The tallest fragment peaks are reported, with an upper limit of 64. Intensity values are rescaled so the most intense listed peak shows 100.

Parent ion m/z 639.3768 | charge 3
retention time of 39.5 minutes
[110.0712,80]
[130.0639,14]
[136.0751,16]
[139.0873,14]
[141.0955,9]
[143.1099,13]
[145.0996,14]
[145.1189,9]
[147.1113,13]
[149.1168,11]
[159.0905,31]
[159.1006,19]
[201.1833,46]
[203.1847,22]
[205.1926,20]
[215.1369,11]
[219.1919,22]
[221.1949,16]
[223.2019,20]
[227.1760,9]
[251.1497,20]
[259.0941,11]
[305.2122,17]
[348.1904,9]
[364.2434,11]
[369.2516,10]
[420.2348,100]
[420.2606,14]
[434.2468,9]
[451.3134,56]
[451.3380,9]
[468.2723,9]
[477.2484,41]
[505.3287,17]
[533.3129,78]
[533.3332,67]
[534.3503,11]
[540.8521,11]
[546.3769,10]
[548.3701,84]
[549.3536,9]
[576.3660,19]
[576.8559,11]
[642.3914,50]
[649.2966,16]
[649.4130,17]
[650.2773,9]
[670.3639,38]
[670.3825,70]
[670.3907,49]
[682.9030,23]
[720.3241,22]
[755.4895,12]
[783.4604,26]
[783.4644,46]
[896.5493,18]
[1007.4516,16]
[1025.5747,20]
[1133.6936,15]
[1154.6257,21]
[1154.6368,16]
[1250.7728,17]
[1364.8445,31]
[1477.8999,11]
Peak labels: y1 +K[+304.2054] (451.3134); y2 +P (548.3701); y3 +T (649.4130); y7 (1133.6936); b1 +[+304.2054]-D (420.2348); b2 +L (533.3332); b3 +H (670.3825); b4 +L (783.4644); b5 +L (896.5493); b6 +E (1025.5747); b7 +E (1154.6368); a2 (505.3287); a3 (642.3914); int(IT) (215.1369); int(LL) (227.1760); int(LH) (251.1497); int(EE) (259.0941); imm H (110.0712); tag ion (305.2122)
Call: [+304.2054]-DLHLLEEITPK[+304.2054]
ID confidence: very high, 99%
Alternatives: none
Error: -8.0 ppm | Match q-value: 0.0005 | Order not shown by the fragments: none

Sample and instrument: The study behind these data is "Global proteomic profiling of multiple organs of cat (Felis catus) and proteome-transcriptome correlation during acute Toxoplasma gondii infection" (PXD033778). This one is from Felis catus. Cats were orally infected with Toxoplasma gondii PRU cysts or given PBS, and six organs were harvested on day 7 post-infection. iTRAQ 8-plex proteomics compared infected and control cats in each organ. Sample conditions: time: 7 days post-infection. The digestion used trypsin. Which instrument? TripleTOF 5600.